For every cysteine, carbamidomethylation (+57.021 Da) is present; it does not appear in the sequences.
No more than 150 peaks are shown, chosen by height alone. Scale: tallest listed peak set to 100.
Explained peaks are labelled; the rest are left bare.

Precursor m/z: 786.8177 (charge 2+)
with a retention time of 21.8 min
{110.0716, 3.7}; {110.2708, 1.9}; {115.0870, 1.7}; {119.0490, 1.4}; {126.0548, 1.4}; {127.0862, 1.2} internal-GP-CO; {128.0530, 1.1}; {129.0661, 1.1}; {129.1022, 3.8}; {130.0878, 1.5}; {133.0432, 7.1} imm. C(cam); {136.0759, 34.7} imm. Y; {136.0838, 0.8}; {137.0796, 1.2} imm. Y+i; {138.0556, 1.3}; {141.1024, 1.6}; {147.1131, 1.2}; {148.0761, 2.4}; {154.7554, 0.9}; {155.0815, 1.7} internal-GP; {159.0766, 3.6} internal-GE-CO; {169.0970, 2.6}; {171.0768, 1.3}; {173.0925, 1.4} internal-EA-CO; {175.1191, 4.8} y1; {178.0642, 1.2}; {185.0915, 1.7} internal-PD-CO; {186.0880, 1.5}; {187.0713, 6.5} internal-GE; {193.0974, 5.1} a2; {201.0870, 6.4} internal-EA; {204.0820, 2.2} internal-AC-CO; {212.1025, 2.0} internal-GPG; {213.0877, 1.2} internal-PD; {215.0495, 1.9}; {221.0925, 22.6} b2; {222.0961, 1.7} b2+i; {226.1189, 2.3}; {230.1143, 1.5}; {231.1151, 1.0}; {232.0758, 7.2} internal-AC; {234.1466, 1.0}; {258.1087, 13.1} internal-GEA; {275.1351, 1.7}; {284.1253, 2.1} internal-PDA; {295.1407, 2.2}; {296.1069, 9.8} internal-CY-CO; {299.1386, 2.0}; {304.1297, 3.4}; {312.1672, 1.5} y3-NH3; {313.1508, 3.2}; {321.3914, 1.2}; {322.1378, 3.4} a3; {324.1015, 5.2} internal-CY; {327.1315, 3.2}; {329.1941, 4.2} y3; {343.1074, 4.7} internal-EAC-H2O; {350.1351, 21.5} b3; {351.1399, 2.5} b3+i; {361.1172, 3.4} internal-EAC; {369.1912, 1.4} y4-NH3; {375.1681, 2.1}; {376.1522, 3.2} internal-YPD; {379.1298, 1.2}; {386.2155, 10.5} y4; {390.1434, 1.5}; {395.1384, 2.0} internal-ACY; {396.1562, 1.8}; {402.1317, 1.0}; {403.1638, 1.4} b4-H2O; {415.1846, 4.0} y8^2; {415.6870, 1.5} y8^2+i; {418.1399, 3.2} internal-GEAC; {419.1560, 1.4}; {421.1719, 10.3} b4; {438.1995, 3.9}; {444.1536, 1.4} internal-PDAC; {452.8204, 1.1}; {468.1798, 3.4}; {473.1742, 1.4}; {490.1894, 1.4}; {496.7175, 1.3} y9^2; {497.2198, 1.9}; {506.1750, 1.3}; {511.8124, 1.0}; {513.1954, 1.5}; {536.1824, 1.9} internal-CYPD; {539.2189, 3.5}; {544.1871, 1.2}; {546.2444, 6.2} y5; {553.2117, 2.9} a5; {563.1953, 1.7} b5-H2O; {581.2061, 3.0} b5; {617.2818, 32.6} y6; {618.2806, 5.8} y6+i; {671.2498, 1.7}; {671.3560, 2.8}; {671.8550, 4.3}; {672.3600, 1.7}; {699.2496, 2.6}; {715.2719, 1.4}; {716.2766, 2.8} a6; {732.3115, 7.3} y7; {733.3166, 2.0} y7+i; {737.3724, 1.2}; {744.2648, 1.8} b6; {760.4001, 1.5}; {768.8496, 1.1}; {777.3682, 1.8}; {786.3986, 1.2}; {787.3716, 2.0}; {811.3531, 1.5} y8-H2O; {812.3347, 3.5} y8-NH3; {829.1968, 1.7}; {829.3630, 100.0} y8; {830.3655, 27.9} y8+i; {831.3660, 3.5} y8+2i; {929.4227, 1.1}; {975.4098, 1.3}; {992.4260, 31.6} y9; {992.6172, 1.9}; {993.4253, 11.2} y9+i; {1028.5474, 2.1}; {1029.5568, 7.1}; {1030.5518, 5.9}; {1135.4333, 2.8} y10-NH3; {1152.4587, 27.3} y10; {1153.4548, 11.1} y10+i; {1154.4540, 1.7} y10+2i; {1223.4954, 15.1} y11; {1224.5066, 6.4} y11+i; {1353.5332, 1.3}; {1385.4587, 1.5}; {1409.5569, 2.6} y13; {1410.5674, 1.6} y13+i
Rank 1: YGEACYPDACGPGR (99%)
Mods: only the fixed ones; Molecular formula: C65H93N19O23S2; Calculated monoisotopic mass: 1571.6133 Da; Precursor mass error: +4.8 ppm; Matched intensity: 80%; Bond coverage: 12 of 13

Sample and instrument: Digestion of the proteins employed trypsin. MS/MS acquired on Q Exactive HF.